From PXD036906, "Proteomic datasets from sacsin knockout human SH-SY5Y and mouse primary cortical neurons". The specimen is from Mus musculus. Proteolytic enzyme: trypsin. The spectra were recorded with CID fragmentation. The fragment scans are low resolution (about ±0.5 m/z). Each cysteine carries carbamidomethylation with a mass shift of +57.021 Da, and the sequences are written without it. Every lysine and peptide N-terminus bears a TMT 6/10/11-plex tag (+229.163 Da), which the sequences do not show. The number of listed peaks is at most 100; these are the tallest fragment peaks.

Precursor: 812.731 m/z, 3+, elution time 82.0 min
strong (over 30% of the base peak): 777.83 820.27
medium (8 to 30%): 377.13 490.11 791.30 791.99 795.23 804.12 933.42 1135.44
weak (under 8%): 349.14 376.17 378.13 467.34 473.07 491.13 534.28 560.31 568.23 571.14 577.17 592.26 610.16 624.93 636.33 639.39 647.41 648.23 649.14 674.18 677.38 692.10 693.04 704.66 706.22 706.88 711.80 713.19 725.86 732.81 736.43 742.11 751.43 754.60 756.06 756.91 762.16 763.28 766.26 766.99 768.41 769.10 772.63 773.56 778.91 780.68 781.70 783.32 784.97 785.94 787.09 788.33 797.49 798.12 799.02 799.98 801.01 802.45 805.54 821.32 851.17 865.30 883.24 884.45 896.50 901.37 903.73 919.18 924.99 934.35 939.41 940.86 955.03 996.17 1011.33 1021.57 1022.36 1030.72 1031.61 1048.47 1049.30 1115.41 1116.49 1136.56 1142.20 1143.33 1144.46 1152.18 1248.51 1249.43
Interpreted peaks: y1 376.17, y6 883.24, y12++ 795.23, b2 473.07, b7 1142.20, b11++ 777.83, a5 820.27, b7 13C 1143.33
Matches:
#1 ENYPDYMPSNIFSDSAK (0.90)
Modifications: only the fixed ones
Matched intensity: 35%
Cleavages seen: 5 of 16
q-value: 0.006
Organism: Mus musculus
Order taken from the database: E1-N2, Y3-D5, Y6-M7, P8-I11, F12-A16